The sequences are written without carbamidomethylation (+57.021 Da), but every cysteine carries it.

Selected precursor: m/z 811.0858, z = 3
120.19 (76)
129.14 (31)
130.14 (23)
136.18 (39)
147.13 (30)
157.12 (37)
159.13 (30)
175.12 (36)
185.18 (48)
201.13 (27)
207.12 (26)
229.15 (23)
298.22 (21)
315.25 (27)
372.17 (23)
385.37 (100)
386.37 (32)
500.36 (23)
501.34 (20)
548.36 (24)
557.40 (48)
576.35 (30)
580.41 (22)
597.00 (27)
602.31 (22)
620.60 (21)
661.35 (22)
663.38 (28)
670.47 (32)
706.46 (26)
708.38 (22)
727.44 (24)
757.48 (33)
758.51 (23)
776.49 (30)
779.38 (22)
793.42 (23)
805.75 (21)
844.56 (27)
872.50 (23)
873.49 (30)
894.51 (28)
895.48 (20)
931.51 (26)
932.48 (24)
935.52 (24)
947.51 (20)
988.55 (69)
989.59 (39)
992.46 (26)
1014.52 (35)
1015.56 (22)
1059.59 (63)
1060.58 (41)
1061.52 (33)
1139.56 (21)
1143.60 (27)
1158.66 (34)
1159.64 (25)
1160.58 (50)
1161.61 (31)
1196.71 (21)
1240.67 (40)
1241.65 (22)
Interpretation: AITDFIDGGGNVLVAGSSSIGDPLR 0.99
Molecular formula: C105H171N29O37 | Monoisotopic mass: 2430.2391 Da | Backbone bonds with an ion: 17 of 24 | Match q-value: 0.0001 | Observed mass: 2430.236 Da | Residues the ladder does not order: A1-I2, T3-F5, N11-V12, P23-L24
Assigned peaks:
175.12,y1
385.37,y3
500.36,y4
557.40,y5
670.47,y6
757.48,y7
844.56,y8
931.51,y9
988.55,y10
1059.59,y11
1158.66,y12
185.18,b2
548.36,b5
661.35,b6
776.49,b7
947.51,b10
1160.58,b12
1143.60,b12-NH3
157.12,y1-H2O or a2
872.50,b9-H2O or b19-H2O++
120.19,imm(F)
386.37,y3 isotope
989.59,y10 isotope
1060.58,y11 isotope
1159.64,y12 isotope
1161.61,b12 isotope

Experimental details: The sample was sourced from Exaiptasia diaphana. Experimental condition: material: host tissue fraction (symbionts removed). Proteins were subjected to digestion with trypsin. Instrument: Orbitrap Fusion Lumos, HCD. The fragment scans are low resolution (about ±0.5 m/z).